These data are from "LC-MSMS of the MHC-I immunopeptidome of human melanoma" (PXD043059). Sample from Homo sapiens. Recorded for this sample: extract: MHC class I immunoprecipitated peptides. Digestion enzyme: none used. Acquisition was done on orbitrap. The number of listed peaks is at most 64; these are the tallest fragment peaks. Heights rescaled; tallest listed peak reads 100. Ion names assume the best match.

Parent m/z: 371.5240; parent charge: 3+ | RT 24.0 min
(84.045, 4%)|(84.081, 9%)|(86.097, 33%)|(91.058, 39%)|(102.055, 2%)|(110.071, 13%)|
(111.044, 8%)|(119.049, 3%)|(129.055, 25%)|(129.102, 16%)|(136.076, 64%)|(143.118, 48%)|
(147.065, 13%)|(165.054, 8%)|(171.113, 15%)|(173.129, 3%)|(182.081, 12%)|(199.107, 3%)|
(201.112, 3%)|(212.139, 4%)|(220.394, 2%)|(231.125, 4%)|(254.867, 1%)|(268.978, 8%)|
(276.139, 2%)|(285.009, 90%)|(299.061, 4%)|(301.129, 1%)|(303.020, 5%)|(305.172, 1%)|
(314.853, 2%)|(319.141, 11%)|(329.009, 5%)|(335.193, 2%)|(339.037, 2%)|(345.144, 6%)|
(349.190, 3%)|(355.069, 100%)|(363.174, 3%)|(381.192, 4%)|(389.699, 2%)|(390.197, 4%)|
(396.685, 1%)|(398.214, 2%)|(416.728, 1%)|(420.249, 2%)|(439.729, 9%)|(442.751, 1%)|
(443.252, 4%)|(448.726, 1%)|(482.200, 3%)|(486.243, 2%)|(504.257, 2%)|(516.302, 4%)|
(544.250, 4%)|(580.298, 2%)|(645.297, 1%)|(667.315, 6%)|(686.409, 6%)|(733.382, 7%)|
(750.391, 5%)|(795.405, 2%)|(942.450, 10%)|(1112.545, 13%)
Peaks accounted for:
182.081: y1
345.144: y2
482.200: y3
667.315: y5
795.405: y6
398.214: y6++
942.450: y7
171.113: b2
389.699: y6-NH3++
486.243: b5-NH3
143.118: a2
84.081: immonium K-NH3
86.097: immonium L/I
110.071: immonium H
136.076: immonium Y
Sequences that fit:
* GLM[Oxidation]KGKHYY, 99%
PTMs: oxidation on M3
Molecular formula: C51H77N13O13S
Mass error: +1.5 ppm
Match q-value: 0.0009
Protein: ATP-dependent RNA helicase DDX1 (DDX1, Q92499)
Observed mass: 1111.550 Da